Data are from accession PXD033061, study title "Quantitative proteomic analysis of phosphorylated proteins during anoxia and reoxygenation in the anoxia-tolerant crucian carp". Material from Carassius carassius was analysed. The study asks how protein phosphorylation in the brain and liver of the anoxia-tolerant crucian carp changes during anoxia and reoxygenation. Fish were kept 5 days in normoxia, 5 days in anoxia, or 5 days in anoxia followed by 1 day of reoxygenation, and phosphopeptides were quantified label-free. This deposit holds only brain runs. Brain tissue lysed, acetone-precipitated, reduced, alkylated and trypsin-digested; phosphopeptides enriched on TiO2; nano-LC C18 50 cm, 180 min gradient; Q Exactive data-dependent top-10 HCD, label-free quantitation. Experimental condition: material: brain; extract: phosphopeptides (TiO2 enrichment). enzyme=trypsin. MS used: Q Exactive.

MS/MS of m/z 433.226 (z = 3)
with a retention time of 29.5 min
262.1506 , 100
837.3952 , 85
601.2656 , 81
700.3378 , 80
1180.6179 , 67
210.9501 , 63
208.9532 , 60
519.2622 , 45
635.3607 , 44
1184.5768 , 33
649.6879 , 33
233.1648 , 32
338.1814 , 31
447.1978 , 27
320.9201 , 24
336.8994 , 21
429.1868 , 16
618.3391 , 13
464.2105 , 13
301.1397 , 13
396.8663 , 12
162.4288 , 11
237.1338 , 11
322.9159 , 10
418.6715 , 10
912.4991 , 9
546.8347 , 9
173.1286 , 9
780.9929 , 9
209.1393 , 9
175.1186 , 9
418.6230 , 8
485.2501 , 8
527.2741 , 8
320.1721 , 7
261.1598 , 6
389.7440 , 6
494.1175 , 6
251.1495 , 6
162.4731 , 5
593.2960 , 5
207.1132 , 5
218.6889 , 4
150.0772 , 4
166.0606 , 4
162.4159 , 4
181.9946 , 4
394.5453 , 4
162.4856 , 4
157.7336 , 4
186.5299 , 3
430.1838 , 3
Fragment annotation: 175.1186 -> y1 | 262.1506 -> y2 | 464.2105 -> y4 | 601.2656 -> y5 | 301.1397 -> y5++ | 700.3378 -> y6 | 837.3952 -> y7 | 519.2622 -> y9++ | 1184.5768 -> y10 | 261.1598 -> b2 | 233.1648 -> a2 | 209.1393 -> int HV-CO | 237.1338 -> int HV | 251.1495 -> int LH | 320.1721 -> int SLH-H2O | 338.1814 -> int SLH | 485.2501 -> int FSLH
Peptide call: LFSLHVHSDSR (very high, 99%)
Calculated mass: 1296.6575 Da; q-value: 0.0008